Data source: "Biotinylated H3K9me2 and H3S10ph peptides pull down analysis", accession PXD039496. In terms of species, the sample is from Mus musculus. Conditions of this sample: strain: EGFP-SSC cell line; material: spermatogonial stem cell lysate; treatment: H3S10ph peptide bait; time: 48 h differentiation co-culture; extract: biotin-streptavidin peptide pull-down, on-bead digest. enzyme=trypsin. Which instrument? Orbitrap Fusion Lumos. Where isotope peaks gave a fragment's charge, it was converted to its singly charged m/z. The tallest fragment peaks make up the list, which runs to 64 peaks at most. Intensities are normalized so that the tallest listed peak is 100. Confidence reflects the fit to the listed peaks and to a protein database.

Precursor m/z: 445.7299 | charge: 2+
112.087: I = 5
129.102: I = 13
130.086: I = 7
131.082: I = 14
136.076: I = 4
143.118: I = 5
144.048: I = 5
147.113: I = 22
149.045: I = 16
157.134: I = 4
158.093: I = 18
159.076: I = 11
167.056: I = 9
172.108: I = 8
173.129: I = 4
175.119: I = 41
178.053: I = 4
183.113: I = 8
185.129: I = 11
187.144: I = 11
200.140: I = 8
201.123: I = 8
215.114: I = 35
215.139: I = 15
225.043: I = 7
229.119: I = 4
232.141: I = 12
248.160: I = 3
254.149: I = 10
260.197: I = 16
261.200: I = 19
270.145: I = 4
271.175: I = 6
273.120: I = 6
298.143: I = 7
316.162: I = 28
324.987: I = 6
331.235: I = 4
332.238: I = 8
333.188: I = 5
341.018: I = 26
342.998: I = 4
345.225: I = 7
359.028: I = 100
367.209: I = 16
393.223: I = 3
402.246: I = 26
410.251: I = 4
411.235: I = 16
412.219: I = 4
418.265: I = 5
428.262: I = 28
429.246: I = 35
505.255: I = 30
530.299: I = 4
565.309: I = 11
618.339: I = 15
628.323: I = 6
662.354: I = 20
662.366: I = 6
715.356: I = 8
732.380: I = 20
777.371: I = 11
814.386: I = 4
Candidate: SANIC[Carbamidomethyl]IGR
Confidence: confident, 99%
Formula: C35H63N13O12S
Calculated mass: 889.4440 Da
Backbone bonds with an ion: 6 of 7
Order not shown by the fragments: S1-A2
Peak labels: 175.12 y1, 232.14 y2, 345.23 y3, 505.26 y4, 618.34 y5, 732.38 y6, 159.08 b2, 273.12 b3, 158.09 y1-NH3, 215.11 y2-NH3, 715.36 y6-NH3, 131.08 a2, 112.09 imm. R-NH3